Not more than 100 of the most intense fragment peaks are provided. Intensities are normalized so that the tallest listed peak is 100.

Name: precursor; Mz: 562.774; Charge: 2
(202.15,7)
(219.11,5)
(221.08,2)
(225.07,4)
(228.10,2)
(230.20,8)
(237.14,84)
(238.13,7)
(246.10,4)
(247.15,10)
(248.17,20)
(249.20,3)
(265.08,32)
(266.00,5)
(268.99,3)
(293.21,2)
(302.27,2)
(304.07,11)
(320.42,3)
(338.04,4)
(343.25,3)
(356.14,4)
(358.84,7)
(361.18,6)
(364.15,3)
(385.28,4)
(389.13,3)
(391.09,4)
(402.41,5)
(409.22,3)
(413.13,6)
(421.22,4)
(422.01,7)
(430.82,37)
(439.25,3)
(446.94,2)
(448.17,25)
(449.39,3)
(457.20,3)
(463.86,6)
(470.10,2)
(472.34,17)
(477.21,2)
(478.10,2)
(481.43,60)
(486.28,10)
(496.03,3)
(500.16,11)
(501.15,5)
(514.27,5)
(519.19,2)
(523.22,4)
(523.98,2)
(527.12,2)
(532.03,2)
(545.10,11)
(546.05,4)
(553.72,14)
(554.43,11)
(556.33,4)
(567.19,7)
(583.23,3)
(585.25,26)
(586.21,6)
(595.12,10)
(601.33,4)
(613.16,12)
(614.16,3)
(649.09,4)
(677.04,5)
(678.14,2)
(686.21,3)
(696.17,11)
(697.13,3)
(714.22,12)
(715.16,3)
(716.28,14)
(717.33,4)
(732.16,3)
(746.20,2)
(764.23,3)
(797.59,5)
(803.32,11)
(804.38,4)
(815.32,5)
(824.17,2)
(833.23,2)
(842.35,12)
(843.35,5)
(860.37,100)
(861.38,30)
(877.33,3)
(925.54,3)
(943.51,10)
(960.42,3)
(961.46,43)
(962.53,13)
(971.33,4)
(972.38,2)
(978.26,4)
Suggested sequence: YTGSMHSLTK
Confidence: 0.99
Monoisotopic mass: 1123.5332 Da | Share of listed intensity explained: 64% | Protein match: Amicoumacin kinase (amiN, O34640) | Measured neutral mass: 1123.533 Da
Assignments:
237.14 → a2
247.15 → b2-18
248.17 → y2
265.08 → b2
304.07 → b3-18
361.18 → y3
391.09 → b4-18
430.82 → y8^2
448.17 → y4
472.34 → y9-18^2
481.43 → y9^2
553.72 → precursor-18^2
585.25 → y5
586.21 → y5 iso1
716.28 → y6
717.33 → y6 iso1
746.20 → b7-18
764.23 → b7
803.32 → y7
804.38 → y7 iso1
842.35 → y8-18
860.37 → y8
861.38 → y8 iso1
877.33 → b8
960.42 → b9-18
961.46 → y9
962.53 → y9 iso1

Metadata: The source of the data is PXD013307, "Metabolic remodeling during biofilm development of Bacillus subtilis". The origin of the sample is Bacillus subtilis subsp. subtilis NCIB 3610 = ATCC 6051 = DSM 10. Cell pellets lysed in 6 M guanidine HCl with heating, methanol precipitation, reduction/alkylation (TCEP/CAA) in urea, overnight trypsin digestion, Strata-X desalting; peptides analysed by nanoLC-MS/MS on Orbitrap instruments. The sample: strain: NCIB 3610; material: pellicle biofilm cells; time: 28 h. enzyme=trypsin. Fragmentation = HCD. Fragments were measured at unit resolution, so match them within 0.5 m/z.